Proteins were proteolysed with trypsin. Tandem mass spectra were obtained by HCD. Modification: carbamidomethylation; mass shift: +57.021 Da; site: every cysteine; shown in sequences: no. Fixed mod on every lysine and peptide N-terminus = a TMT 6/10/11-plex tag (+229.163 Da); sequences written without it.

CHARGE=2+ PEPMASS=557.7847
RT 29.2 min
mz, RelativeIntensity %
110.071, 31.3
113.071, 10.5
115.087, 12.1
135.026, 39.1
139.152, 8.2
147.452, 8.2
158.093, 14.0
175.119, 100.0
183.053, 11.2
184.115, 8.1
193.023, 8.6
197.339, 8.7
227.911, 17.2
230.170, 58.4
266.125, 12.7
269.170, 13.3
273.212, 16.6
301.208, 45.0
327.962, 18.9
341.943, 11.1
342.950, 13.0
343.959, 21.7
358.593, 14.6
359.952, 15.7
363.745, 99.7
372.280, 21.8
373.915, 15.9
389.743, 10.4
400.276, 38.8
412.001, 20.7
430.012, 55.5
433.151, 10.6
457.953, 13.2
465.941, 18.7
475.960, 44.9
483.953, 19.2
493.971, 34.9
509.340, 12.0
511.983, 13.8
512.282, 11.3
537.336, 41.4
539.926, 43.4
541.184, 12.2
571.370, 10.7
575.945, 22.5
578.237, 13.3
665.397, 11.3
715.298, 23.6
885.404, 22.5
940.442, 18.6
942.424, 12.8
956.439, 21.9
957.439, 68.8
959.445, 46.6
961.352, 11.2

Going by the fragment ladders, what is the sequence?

From precursor m/z 557.7847 and charge 2+, the neutral mass comes to 1113.555 Da.

Starting from water plus a proton (19.018), the y series reads from the C-terminus:
y1 175.119: +156.101 = R
y(n) 578.237: +403.118 = an unassigned stretch
y(n) 715.298: +137.061 = H
MH+ minus the last y ion: 399.26 = a gap, perhaps A + V, or G + L/I, after taking off the terminal +229.16

Reading from the N-terminal end, the b series starts at a proton (1.007):
b1 301.208: +300.201 = A with the terminal +229.16
b2 400.276: +99.068 = V
b3 537.336: +137.060 = H
b4 665.397: +128.061 = Q
b6 940.442: +275.045 = a gap, perhaps C(+57.02) + D
Whole peptide (MH+, less water) minus the last b ion: 156.11 = R

These steps get as far as AVHQ{275.045}R, leaving the gaps open.

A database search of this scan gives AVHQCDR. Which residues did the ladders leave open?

C(+57.02)D accounts for the 275.045 gap (calc. 275.058).
Total: 1113.555 Da calculated, 1113.555 Da from the precursor.

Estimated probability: 99%
Fragment assignments:
175.119	y1
578.237	y4
715.298	y5
301.208	b1
400.276	b2
537.336	b3
665.397	b4
940.442	b6
158.093	y1-NH3
433.151	y3-NH3
273.212	a1
372.280	a2
509.340	a3
541.184	internal HQCD
110.071	imm(H)
230.170	cleaved tag